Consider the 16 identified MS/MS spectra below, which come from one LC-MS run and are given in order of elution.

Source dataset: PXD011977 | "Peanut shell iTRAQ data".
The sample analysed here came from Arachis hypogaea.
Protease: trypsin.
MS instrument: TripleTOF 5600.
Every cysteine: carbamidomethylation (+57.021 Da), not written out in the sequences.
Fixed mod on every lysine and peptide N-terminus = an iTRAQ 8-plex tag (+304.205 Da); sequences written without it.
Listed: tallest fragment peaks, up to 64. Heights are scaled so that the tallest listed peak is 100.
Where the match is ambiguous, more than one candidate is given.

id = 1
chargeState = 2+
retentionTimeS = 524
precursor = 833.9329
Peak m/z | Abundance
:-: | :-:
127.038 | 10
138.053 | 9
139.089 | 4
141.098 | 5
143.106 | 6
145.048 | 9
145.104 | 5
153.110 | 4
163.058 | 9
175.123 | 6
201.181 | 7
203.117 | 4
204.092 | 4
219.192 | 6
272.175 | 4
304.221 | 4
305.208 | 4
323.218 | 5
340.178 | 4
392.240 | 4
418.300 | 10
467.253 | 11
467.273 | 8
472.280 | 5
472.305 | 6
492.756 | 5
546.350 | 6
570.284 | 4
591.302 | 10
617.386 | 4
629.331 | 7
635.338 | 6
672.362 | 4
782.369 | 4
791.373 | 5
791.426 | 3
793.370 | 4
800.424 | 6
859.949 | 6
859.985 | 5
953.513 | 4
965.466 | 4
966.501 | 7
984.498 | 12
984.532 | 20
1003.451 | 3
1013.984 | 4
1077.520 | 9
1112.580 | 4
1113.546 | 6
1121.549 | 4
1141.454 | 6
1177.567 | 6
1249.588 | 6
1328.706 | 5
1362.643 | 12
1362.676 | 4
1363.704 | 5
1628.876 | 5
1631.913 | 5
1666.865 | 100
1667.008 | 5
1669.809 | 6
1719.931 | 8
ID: IQAEQSDTISDR (good, 90%)
What each peak is:
418.300 b1+
546.350 b2+
591.302 y5+
617.386 b3+
793.370 y7+
1249.588 y11+

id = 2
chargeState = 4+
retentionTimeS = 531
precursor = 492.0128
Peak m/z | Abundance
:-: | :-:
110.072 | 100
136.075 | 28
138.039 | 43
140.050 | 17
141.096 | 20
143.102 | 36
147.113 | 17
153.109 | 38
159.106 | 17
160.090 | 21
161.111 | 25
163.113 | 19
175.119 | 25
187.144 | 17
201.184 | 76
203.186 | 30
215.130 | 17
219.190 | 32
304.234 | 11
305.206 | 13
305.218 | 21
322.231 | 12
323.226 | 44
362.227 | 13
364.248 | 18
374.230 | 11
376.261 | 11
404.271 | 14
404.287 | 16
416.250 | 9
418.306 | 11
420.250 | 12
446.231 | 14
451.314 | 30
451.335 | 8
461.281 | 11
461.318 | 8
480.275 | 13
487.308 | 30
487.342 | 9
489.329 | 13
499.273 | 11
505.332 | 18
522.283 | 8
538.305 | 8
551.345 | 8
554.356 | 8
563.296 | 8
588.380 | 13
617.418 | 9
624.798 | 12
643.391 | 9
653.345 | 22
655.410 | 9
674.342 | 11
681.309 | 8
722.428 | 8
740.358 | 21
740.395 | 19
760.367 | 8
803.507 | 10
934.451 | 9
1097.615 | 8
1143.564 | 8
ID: VTIVDAQGHSHNLNR (firm, 99%)
What each peak is:
110.072 H immonium
175.119 y1+
404.287 b1+
499.273 y4-NH3+
505.332 b2+
624.798 y11++
653.345 y5+
674.342 y12++
740.395 y6+
934.451 y8+

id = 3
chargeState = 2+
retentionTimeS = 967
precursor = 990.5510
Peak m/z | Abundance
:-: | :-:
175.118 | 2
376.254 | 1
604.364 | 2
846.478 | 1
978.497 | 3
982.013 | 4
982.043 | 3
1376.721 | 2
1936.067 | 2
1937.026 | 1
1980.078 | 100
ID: ALDIERPTYTNLNR (good, 90%)
What each peak is:
175.118 y1+
376.254 b1+
604.364 b3+
846.478 b5+
978.497 y8+
982.043 precursor-NH3++
1376.721 y11+
1980.078 precursor+

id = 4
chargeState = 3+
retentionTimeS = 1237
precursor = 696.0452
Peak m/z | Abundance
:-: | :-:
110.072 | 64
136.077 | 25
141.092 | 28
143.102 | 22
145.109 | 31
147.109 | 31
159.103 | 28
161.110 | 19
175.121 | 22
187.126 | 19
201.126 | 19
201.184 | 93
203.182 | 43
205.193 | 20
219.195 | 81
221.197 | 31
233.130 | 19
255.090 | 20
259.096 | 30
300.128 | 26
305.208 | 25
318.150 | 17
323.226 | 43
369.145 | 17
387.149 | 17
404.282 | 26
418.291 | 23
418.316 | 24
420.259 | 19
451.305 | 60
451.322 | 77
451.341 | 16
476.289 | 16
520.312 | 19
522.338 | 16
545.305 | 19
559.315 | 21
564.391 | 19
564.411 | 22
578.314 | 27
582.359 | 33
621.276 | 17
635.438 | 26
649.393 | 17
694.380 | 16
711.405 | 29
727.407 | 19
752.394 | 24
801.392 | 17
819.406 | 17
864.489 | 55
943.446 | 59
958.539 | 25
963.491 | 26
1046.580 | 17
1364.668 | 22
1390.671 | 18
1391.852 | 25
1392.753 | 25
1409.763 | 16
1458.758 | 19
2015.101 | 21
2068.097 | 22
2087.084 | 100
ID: ICVEYPGVHEFK (good, 90%)
What each peak is:
110.072 H immonium
136.077 Y immonium
418.291 b1+
451.322 y1+
559.315 y7++
649.393 a3+
864.489 y4+
1409.763 y9+

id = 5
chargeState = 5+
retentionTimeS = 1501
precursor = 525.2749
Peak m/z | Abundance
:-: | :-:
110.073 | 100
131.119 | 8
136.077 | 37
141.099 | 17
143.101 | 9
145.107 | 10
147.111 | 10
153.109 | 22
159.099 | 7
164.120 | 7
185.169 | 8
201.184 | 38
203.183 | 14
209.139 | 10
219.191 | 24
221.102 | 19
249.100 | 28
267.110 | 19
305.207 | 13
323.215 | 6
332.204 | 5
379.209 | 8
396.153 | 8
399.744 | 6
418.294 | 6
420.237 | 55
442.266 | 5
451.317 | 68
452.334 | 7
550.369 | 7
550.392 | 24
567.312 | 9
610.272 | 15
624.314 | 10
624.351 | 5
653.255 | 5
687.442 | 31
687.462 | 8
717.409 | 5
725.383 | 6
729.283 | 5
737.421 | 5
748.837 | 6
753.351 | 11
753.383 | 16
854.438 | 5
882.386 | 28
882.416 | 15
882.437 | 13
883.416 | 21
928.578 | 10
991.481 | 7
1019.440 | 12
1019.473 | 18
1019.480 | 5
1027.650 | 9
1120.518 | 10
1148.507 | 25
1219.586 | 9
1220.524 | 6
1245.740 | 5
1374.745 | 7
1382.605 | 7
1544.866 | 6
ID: DFGEEHEAYNVVLQHVK (firm, 99%)
What each peak is:
110.073 H immonium
136.077 Y immonium
249.100 int(EH-H2O)
267.110 int(EH)
379.209 int(LQH)
399.744 y4-NH3++
420.237 b1+
451.317 y1+
550.392 y2+
567.312 b2+
610.272 b8++
687.442 y3+
748.837 b10++
753.383 b4+
882.416 b5+
928.578 y5+
991.481 a6+
1019.473 b6+
1027.650 y6+
1120.518 a7+
1148.507 b7+
1382.605 b9+

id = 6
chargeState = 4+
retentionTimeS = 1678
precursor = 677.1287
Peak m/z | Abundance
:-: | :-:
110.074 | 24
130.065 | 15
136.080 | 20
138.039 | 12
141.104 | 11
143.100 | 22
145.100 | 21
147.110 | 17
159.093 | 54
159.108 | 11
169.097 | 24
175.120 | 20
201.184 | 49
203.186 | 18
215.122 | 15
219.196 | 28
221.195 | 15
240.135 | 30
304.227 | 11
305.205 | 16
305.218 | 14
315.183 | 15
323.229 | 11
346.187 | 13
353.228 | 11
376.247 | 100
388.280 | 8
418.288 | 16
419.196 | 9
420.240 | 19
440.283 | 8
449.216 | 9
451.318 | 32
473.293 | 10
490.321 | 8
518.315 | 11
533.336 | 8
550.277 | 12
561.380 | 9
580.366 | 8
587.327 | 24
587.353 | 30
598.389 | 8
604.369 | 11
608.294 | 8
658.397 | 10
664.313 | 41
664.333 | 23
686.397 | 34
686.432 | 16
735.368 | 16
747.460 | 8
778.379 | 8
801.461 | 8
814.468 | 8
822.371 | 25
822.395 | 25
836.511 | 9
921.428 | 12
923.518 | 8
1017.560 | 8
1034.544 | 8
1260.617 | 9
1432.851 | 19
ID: APNVWAGKPAAIVSAGGGFGGGR (good, 90%)
What each peak is:
159.093 W immonium
175.120 y1+
240.135 int(PAA)
346.187 y4+
376.247 b1+
550.277 y6+
587.353 b3+
664.313 y8+
686.432 b4+
735.368 y9+
822.395 y10+
836.511 b11++
1034.544 y12+
1432.851 b8+

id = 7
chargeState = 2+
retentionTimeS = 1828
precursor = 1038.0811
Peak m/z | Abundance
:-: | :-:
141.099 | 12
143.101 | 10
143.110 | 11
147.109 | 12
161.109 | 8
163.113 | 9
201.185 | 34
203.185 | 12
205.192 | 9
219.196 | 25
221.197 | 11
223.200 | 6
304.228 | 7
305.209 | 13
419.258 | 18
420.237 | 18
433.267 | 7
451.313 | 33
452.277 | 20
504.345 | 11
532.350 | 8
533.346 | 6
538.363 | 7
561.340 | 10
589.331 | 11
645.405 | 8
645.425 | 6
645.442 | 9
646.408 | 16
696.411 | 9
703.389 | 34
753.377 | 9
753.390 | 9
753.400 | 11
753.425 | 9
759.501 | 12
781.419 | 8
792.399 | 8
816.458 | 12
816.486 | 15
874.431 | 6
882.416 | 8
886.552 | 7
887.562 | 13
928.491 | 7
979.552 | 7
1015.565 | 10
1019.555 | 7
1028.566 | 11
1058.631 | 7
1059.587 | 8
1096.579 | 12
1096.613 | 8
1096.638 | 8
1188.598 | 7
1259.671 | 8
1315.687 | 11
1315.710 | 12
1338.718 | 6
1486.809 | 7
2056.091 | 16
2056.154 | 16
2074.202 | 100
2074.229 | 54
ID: FHNIYGPFGTWK (firm, 98%)
What each peak is:
305.209 tag ion
451.313 y1+
452.277 b1+
561.340 a2+
589.331 b2+
703.389 b3+
816.458 b4+
1096.613 y7+
1259.671 y8+
1486.809 y10+

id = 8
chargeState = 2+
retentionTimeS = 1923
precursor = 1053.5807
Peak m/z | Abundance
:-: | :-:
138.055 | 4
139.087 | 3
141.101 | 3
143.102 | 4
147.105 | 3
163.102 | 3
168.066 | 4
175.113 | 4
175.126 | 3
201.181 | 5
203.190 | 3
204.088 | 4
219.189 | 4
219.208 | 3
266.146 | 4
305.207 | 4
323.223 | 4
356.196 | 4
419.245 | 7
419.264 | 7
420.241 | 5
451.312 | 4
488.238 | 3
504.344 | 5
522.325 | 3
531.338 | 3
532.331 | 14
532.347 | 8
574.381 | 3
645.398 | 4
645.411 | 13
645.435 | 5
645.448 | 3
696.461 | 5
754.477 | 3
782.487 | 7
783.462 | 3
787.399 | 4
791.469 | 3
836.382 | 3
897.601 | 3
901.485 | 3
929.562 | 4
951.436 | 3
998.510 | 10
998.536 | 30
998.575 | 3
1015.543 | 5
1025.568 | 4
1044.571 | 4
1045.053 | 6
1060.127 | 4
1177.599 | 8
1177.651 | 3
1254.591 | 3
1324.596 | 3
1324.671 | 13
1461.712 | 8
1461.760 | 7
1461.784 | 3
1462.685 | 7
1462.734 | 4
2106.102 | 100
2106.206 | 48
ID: NIIHFYNLANQAVER (good, 90%)
What each peak is:
419.264 b1+
504.344 a2+
532.347 b2+
645.435 b3+
782.487 b4+
787.399 y7+
929.562 b5+
1044.571 precursor-H2O++
1045.053 precursor-NH3++
1177.599 y10+
1324.671 y11+
1461.712 y12+

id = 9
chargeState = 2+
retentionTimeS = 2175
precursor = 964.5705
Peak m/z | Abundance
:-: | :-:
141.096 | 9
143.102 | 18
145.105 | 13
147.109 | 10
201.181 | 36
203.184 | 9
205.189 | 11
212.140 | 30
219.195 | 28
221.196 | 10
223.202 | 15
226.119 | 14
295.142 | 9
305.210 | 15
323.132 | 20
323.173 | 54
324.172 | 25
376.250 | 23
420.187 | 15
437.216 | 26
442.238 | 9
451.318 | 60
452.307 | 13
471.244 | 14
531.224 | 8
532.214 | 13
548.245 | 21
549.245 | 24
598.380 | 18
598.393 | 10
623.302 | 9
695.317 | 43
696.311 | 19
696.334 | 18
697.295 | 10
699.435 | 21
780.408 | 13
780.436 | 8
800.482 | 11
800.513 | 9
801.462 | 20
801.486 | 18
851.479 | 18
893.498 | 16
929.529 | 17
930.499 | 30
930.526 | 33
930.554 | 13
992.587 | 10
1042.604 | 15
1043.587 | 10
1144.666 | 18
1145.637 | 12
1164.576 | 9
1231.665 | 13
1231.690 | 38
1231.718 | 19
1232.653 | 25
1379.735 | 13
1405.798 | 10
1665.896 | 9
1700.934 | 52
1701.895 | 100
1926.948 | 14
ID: AFGAELVLTEAAK (good, 90%)
What each peak is:
305.210 tag ion
376.250 b1+
451.318 y1+
780.408 b5+
893.498 b6+
992.587 b7+
1405.798 y11+

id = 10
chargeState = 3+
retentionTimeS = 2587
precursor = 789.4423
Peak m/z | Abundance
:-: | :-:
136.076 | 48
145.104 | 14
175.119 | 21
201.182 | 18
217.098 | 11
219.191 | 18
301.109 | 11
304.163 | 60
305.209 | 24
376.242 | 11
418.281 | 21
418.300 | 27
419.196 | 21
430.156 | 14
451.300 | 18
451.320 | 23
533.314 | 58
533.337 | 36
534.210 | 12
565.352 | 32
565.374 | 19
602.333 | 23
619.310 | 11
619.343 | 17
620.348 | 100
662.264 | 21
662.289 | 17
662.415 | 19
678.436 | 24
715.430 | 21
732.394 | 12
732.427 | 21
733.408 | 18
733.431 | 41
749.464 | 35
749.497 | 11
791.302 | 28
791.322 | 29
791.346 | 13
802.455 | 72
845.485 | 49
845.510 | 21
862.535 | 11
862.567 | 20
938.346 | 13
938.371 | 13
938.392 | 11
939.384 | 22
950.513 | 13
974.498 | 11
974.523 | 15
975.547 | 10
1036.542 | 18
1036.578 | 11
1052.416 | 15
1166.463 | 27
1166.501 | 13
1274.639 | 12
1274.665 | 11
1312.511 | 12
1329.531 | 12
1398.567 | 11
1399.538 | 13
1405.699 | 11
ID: AENLLEQGDMVLAINK (good, 90%)
What each peak is:
451.320 y1+
565.352 y2+
619.343 b3+
678.436 y3+
732.427 b4+
845.510 b5+
862.567 y5+
1274.665 b9+
1405.699 b10+

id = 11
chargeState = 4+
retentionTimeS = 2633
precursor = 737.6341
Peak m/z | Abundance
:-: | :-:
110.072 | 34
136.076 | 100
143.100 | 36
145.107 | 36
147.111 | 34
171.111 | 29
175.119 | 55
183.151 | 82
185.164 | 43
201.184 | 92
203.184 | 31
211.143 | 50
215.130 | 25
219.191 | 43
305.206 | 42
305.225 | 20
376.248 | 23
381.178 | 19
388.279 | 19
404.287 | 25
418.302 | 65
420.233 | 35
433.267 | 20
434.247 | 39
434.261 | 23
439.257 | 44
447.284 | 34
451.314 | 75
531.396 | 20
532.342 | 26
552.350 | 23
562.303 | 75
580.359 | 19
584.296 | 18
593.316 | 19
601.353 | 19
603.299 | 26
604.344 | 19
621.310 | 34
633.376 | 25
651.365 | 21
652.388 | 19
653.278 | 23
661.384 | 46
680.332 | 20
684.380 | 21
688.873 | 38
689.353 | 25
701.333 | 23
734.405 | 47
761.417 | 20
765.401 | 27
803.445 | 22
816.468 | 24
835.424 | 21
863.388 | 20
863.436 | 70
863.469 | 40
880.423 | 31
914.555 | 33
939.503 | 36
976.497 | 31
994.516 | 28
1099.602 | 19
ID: DGGSLEILGFYDPLAGNDSDRK (good, 90%)
What each peak is:
136.076 Y immonium
420.233 b1+
451.314 y1+
593.316 a4+
603.299 b4-H2O+
621.310 b4+
688.873 y10++
734.405 b5+
863.436 b6+

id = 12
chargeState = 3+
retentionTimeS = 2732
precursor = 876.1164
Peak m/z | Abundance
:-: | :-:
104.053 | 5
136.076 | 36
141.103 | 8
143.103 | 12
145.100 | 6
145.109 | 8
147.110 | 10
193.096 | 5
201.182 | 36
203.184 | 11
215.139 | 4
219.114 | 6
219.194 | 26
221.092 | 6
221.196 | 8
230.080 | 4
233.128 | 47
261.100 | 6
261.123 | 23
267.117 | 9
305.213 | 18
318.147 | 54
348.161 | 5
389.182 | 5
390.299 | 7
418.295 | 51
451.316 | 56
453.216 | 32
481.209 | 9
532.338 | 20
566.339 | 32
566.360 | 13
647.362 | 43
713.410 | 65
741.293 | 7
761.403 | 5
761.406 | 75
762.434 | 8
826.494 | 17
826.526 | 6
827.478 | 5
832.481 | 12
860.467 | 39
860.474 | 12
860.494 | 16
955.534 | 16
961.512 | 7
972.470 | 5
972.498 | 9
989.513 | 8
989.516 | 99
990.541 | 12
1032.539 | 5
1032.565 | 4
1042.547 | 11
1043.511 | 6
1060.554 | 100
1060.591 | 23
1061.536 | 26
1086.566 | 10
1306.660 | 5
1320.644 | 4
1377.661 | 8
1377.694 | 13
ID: INDNVEAPYGYMELFDK (firm, 99%)
What each peak is:
104.053 M immonium
136.076 Y immonium
193.096 int(YG-CO)
221.092 int(YG)
233.128 int(PY-CO)
261.123 int(PY)
305.213 tag ion
389.182 int(APYG)
390.299 a1+
418.295 b1+
451.316 y1+
481.209 int(PYGY)
532.338 b2+
566.339 y2+
647.362 b3+
713.410 y3+
761.406 b4+
826.494 y4+
832.481 a5+
860.474 b5+
955.534 y5+
989.516 b6+
1042.547 b7-H2O+
1060.554 b7+
1086.566 y6+
1306.660 y8+
1377.694 b10+

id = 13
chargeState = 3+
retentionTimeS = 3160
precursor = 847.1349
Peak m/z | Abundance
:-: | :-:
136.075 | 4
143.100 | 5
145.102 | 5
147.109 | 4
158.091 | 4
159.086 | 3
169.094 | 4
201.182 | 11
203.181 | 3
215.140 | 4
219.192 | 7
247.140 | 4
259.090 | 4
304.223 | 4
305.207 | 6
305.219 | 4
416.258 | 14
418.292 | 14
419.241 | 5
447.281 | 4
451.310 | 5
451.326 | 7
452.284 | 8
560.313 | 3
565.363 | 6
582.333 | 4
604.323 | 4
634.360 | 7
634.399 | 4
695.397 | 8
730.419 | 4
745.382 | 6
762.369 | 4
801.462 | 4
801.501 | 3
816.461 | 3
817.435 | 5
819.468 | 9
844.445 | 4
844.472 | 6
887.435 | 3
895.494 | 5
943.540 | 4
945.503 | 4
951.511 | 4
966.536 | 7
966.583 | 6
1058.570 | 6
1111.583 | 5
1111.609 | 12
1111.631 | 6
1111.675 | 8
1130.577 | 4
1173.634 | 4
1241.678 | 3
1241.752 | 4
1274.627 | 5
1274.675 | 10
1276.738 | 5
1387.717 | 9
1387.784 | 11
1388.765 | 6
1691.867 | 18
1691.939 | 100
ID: AALTSAFVTDFPAVNGLGVSAAR (good, 90%)
What each peak is:
158.091 y1-NH3+
447.281 b2+
560.313 y6+
730.419 y8+
801.462 b6-H2O+
844.472 y9+
943.540 y10+
1111.631 y12+
1241.678 y13-NH3+

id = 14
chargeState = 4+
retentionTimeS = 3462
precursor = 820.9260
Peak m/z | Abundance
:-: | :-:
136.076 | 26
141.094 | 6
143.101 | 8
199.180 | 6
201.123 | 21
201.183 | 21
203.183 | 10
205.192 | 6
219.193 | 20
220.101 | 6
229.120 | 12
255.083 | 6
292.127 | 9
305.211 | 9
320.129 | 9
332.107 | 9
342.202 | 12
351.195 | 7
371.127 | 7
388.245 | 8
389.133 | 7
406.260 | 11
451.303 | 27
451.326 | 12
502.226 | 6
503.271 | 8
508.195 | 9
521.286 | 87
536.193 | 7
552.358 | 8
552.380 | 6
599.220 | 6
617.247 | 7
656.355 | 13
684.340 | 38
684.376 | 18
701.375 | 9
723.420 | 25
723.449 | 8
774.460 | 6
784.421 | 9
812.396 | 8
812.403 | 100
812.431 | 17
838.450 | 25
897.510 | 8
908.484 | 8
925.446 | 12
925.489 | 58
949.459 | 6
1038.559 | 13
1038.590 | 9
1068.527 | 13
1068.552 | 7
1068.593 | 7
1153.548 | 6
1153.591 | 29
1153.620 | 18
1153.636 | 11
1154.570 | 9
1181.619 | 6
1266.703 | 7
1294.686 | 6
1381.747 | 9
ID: TDYQLIDISEDGFVSLLTENGNTK (good, 90%)
What each peak is:
136.076 Y immonium
201.123 int(IS)
292.127 int(YQ)
305.211 tag ion
332.107 int(SED)
342.202 int(LID)
406.260 b1+
451.326 y1+
503.271 b2-H2O+
521.286 b2+
552.358 y2+
656.355 a3+
684.340 b3+
723.420 y4+
812.403 b4+
908.484 b5-NH3+
925.489 b5+
1038.590 b6+
1153.591 b7+
1266.703 b8+

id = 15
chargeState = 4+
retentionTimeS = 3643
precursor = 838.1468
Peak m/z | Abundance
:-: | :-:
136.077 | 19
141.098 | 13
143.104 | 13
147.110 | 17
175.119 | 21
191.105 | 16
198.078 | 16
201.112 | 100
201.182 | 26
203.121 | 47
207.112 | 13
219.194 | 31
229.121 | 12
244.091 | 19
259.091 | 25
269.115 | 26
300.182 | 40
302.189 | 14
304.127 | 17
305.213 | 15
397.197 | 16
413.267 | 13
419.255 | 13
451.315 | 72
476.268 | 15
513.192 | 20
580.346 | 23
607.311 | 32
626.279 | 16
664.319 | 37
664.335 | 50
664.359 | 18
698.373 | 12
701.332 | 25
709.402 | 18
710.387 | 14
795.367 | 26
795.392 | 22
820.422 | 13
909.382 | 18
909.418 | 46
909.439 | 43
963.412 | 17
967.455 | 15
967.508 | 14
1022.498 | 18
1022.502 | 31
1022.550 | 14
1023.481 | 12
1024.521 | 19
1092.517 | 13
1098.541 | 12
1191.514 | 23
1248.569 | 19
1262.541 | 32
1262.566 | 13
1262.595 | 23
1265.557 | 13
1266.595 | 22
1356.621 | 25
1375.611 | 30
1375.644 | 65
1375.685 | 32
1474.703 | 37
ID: GGGMGMNIQDIFSSFFGGGSMEEEEK (good, 90%)
What each peak is:
305.213 tag ion
419.255 b2+
451.315 y1+
476.268 b3+
607.311 b4+
664.335 b5+
709.402 y3+
795.367 b6+
820.422 y4-H2O+
909.418 b7+
1022.502 b8+
1098.541 y6+
1248.569 b10-NH3+
1356.621 y10+

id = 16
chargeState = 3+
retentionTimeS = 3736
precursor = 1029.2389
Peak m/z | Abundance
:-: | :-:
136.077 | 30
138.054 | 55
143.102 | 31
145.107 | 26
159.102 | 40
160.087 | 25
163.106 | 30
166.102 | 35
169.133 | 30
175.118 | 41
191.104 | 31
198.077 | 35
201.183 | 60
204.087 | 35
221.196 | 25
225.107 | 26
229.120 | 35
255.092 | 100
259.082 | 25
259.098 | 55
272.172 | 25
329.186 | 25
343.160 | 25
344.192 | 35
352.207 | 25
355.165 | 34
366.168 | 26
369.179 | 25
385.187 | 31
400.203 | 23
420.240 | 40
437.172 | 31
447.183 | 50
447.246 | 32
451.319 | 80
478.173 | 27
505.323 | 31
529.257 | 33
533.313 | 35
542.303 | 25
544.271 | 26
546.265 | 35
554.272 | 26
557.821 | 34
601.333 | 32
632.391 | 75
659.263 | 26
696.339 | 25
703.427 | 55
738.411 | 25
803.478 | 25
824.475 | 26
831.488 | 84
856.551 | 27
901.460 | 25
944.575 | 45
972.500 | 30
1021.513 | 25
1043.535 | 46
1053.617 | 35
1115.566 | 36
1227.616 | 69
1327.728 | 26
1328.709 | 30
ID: DIVAQITSASIAGDIVLAAAYSHELPR (good, 90%)
What each peak is:
136.077 Y immonium
175.118 y1+
272.172 y2+
420.240 b1+
505.323 a2+
533.313 b2+
632.391 b3+
703.427 b4+
831.488 b5+
901.460 y7+
944.575 b6+
972.500 y8+
1043.535 y9+